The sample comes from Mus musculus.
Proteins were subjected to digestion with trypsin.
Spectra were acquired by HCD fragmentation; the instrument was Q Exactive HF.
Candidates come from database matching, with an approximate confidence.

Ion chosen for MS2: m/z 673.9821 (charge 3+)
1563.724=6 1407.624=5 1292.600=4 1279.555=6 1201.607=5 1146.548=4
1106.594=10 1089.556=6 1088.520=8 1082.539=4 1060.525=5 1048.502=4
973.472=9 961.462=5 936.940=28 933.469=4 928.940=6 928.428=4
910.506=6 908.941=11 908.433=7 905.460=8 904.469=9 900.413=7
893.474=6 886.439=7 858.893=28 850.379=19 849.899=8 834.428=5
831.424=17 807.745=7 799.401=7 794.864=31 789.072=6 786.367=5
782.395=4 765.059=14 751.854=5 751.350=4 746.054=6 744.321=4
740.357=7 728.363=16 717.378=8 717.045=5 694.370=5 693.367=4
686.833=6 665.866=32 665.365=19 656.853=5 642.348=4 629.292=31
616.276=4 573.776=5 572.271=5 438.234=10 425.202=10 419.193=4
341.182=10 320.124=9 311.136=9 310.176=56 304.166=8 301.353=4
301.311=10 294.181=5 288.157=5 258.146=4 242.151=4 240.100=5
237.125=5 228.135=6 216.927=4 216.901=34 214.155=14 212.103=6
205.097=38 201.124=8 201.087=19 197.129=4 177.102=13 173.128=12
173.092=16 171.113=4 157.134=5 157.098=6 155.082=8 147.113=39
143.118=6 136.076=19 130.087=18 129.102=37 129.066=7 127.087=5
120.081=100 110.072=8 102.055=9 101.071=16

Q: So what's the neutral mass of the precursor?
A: 2018.924 Da, obtained as 3 × (m/z − 1.00728).

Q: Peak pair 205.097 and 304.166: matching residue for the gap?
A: For a gap of 99.069, the match is valine (V), with residue mass 99.068.

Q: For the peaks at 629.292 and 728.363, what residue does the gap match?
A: The difference is 99.071, which corresponds to valine (V), residue mass 99.068.

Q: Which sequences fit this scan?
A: FGVQSERQDSSAVGFDYK
Confidence: very strong

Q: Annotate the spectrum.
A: 120.08: F immonium | 310.18: y2 | 147.11: y1 | 205.10: b2 | 129.10: y1-H2O | 629.29: y5 | 794.86: y14 2+ | 858.89: y15 2+ | 936.94: y17 2+ | 850.38: y15-NH3 2+ | 136.08: Y immonium | 130.09: y1-NH3 | 101.07: Q immonium | 728.36: y6 | 177.10: a2 | 908.94: y16 2+ isotope | 425.20: y3 | 973.47: y9 | 320.12: GFD internal | 102.06: E immonium | 849.90: y15-H2O 2+ | 304.17: b3 | 908.43: y16 2+ | 799.40: y7 | 886.44: y8 | 228.14: VQ internal | 686.83: y12 2+ | 157.10: GV internal | 143.12: AV-CO internal | 751.85: y13 2+ isotope | 572.27: y4 | 419.19: VGFD internal | 258.15: SAV internal | 928.43: b17-H2O 2+ | 751.35: y13 2+ | 1292.60: b12 | 171.11: AV internal

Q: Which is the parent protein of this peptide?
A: Src substrate cortactin (Cttn, Q60598), residues 273 to 290.

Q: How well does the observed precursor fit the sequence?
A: The m/z calculates to 673.9851, so the error is -4.4 ppm.

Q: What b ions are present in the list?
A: b2, b3 and b12.

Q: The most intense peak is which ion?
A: The ion at m/z 120.081 is F immonium, corresponding to the immonium ion of phenylalanine.